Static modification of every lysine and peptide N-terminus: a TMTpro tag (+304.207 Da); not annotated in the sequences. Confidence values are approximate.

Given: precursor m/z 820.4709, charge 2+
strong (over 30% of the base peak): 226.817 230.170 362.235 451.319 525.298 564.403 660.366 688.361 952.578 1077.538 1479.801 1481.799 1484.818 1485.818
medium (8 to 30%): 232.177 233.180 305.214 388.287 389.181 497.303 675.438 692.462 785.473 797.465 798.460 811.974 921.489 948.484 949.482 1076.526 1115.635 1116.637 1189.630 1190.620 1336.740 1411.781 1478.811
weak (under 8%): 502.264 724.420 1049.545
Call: GYYPYQLK (almost certain, 99%)
Modifications: only the fixed ones
Chemical formula: C67[13C]14H120N12[15N]4O19
Calculated mass: 1638.9267 Da
Precursor mass error: +0.3 ppm
Share of listed intensity explained: 57%
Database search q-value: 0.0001
Residues the ladder does not order: P4-Y5
Fragment assignments: y1 +K at 451.32, y2 +L at 564.40, y3 +Q at 692.46, y5 +PY at 952.58, y6 +Y at 1115.64, b1 +G at 362.24, b2 +Y at 525.30, b3 +Y at 688.36, b5 +PY at 948.48, b6 +Q at 1076.53, b7 +L at 1189.63, y3-NH3 at 675.44, a2 at 497.30, a3 at 660.37, PYQ internal at 389.18, PYQL internal at 502.26, cleaved tag at 305.21, b6 M+1 at 1077.54

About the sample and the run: This sample is of Bdellovibrio bacteriovorus HD100 origin. The proteins were cleaved with trypsin. Data acquired on Orbitrap Fusion Lumos.